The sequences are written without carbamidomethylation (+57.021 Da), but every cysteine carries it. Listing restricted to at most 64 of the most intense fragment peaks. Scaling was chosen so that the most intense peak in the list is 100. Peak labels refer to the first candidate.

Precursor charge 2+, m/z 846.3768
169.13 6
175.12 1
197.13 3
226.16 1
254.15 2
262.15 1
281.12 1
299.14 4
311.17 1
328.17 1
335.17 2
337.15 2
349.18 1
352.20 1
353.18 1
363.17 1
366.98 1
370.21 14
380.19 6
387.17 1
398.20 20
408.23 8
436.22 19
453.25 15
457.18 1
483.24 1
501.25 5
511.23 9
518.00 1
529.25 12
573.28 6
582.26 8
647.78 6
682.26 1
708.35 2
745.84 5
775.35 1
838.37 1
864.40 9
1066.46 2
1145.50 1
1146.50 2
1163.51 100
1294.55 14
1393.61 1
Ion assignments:
175.12 → y1
262.15 → y2
349.18 → y3
436.22 → y4
573.28 → y5
864.40 → y7
1066.46 → y9
1163.51 → y10
582.26 → y10++
1294.55 → y11
647.78 → y11++
1393.61 → y12
745.84 → y13++
299.14 → b4
398.20 → b5
529.25 → b6
1145.50 → y10-H2O
281.12 → b4-H2O
380.19 → b5-H2O
511.23 → b6-H2O
370.21 → a5
501.25 → a6
169.13 → PV-CO internal
197.13 → PV internal
254.15 → GPV internal
311.17 → GGPV internal
328.17 → PVM internal
1146.50 → y10-H2O iso1
Suggested sequence: SGGPVMPSDYQHSSSR
How sure: firm
Modifications: none
Theoretical neutral mass: 1690.7369 Da
Error: +1.2 ppm
Taxon: Homo sapiens

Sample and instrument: Sample from Homo sapiens. The fragmentation method was HCD.